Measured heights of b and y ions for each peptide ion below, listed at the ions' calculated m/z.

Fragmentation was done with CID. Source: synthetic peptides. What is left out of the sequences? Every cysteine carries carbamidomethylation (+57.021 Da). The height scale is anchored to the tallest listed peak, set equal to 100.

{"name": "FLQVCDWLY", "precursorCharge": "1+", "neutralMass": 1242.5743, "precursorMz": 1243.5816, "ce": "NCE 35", "mz": [389.218,488.287,648.317,756.302,763.344,855.371,949.424,983.429,1062.508], "intensity": [1.0,2.0,2.0,4.0,7.0,3.0,36.0,4.0,100.0], "ion": ["b3","b4","b5","y5","b6","y6","b7","y7","b8"]}

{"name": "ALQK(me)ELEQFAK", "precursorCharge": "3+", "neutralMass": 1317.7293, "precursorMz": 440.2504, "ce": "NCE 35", "mz": [185.128,292.674,349.216,365.218,368.205,413.737,477.766,493.277,503.782,551.301,567.811,584.340,586.819,622.320,624.353,697.424,735.404], "intensity": [7.0,1.0,3.0,2.0,1.0,6.0,2.0,7.0,8.0,1.0,100.0,2.0,2.0,6.0,5.0,2.0,1.0], "ion": ["b2","b5++","b6++","y3","y6++","b7++","b8++","y4","y8++","b9++","y9++","b5","b10++","y5","y10++","b6","y6"]}

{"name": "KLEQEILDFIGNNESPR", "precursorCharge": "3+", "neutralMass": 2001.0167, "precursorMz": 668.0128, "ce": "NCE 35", "mz": [272.172,358.670,359.204,371.229,387.180,427.753,443.723,485.266,488.246,499.287,517.257,558.800,574.770,602.289,615.342,628.330,631.312,643.853,687.854,700.875,716.332,741.414,752.376,757.896,773.354,816.405,822.417,854.498,865.933,880.926,886.438,914.460,937.468,969.525,1033.506,1116.594,1148.533,1229.678,1286.699], "intensity": [16.0,1.0,29.0,3.0,7.0,2.0,14.0,5.0,14.0,2.0,6.0,33.0,5.0,13.0,40.0,4.0,6.0,12.0,3.0,7.0,20.0,10.0,2.0,22.0,100.0,2.0,62.0,8.0,58.0,1.0,12.0,2.0,2.0,18.0,2.0,33.0,2.0,8.0,2.0], "ion": ["y2","y6++","y3","b3","y7++","b7++","y8++","b8++","y4","b4","y9++","b9++","y10++","y5","b10++","b5","y11++","b11++","y12++","b12++","y6","b6","y13++","b13++","y7","y14++","b14++","b7","b15++","y15++","y8","b16++","y16++","b8","y9","b9","y10","b10","b11"]}

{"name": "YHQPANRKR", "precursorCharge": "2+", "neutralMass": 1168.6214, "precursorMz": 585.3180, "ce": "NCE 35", "mz": [175.119,301.130,303.214,322.701,429.188,434.215,435.257,459.315,498.262,503.786,573.358,644.395,711.321,741.448,867.422,869.506,995.517], "intensity": [15.3,100.0,15.3,4.2,68.1,1.4,12.5,2.8,5.6,22.2,9.7,1.4,2.8,38.9,11.1,23.6,56.9], "ion": ["y1","b2","y2","y5++","b3","b7++","y7++","y3","b8++","y8++","y4","y5","b6","y6","b7","y7","b8"]}

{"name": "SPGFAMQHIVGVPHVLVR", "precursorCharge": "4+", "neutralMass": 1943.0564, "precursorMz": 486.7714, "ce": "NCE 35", "mz": [175.119,185.092,242.114,312.203,360.729,363.569,387.271,389.182,409.256,410.264,428.692,438.774,451.942,460.219,495.622,519.301,519.938,534.768,544.851,563.279,568.324,587.331,590.656,591.260,612.813,613.380,619.682,623.399,720.452,742.930,778.448,856.377], "intensity": [1.0,6.0,2.0,2.0,13.0,1.0,8.0,3.0,4.0,1.0,10.0,5.0,2.0,3.0,5.0,26.0,11.0,1.0,5.0,2.0,8.0,100.0,2.0,1.0,1.0,9.0,4.0,8.0,7.0,2.0,2.0,2.0], "ion": ["y1","b2","b3","y5++","y6++","y10+++","y3","b4","y11+++","y7++","b8++","y8++","y12+++","b5","y13+++","y14+++","b15+++","b10++","y10++","b11++","y15+++","y16+++","b17+++","b6","b12++","y11++","y17+++","y5","y6","y13++","y14++","b8"]}

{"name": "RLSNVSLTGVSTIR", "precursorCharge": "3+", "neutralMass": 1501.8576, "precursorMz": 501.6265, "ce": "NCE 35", "mz": [175.119,238.645,270.192,288.203,316.690,329.188,357.224,367.214,385.730,389.251,423.756,436.253,464.764,467.272,471.267,476.283,514.298,516.806,557.814,570.336,573.828,575.351,608.338,617.344,632.373,657.368,664.880,733.420,770.452,846.504,871.500,928.521], "intensity": [9.0,1.0,2.0,20.0,16.0,16.0,5.0,41.0,59.0,30.0,27.0,50.0,39.0,12.0,12.0,100.0,43.0,4.0,32.0,1.0,11.0,83.0,13.0,4.0,55.0,43.0,7.0,58.0,21.0,6.0,2.0,4.0], "ion": ["y1","y4++","b2","y2","y6++","b6++","b3","y7++","b7++","y3","y8++","b8++","b9++","y9++","b4","y4","b10++","y10++","b11++","b5","y11++","y5","b12++","y12++","y6","b6","b13++","y7","b7","y8","b8","b9"]}

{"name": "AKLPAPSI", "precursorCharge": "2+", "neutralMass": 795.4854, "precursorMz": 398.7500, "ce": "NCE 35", "mz": [132.102,200.139,219.134,241.160,289.687,313.223,316.187,333.203,363.231,387.224,410.276,481.313,484.277,578.366,597.361,665.398,725.456], "intensity": [16.0,65.0,10.0,3.0,4.0,36.0,86.0,23.0,8.0,31.0,16.0,76.0,67.0,9.0,100.0,41.0,3.0], "ion": ["y1","b2","y2","b5++","b6++","b3","y3","b7++","y7++","y4","b4","b5","y5","b6","y6","b7","y7"]}

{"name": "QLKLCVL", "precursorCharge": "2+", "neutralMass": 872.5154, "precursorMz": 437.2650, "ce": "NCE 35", "mz": [132.102,231.170,242.150,322.183,370.245,371.718,373.236,391.201,483.329,504.285,632.380,643.360,742.428,745.464], "intensity": [41.2,25.5,9.8,3.9,2.0,100.0,3.9,17.7,3.9,3.9,25.5,15.7,35.3,3.9], "ion": ["y1","y2","b2","b5++","b3","b6++","y6++","y3","b4","y4","y5","b5","b6","y6"]}

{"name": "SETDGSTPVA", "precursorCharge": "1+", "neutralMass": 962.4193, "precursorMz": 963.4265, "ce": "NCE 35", "mz": [286.176,387.224,433.157,490.178,531.277,646.304,678.258,747.352,874.379], "intensity": [12.2,28.6,4.1,6.1,24.5,12.2,100.0,24.5,77.5], "ion": ["y3","y4","b4","b5","y6","y7","b7","y8","b9"]}